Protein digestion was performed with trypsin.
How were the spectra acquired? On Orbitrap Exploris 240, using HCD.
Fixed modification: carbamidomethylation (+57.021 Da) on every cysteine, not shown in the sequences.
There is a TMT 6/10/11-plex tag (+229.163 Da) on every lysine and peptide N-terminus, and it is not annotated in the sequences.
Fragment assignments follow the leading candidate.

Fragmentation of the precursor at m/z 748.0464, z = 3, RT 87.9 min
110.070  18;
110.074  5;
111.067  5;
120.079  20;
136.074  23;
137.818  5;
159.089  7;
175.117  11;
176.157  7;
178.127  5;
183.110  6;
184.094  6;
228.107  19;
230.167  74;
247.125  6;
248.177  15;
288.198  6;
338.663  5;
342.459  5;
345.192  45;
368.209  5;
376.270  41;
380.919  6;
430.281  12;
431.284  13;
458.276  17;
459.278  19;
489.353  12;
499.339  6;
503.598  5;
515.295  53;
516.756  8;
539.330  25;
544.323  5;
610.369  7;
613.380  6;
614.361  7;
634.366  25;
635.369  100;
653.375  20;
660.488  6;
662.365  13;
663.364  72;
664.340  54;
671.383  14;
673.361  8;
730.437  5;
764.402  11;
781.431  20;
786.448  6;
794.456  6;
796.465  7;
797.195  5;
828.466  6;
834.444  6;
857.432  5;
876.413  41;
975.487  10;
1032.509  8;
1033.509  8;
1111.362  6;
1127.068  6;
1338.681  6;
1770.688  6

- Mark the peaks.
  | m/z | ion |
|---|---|
| 120.079 | imm(F) |
| 136.074 | imm(Y) |
| 230.167 | intact tag |
| 376.270 | y1 |
| 539.330 | y2 |
| 653.375 | y3 |
| 664.340 | b4 |
| 764.402 | y4-NH3 |
| 781.431 | y4 |
| 876.413 | b6 |
| 975.487 | b7 |
| 1032.509 | b8 |
| 1033.509 | b8 iso1 |

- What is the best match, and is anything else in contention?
  TAFDPDVGMNALQNYK (confident)

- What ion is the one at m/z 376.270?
  The peak at m/z 376.270 is y1: the last residue (K), charge 1+.

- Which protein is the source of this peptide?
  Protocadherin gamma A3 (Pcdhga3, Q91XY5), residues 153 to 168.

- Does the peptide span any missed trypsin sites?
  Missed cleavages: none.

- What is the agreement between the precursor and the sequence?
  The error is -14.8 ppm relative to the theoretical m/z of 748.0575.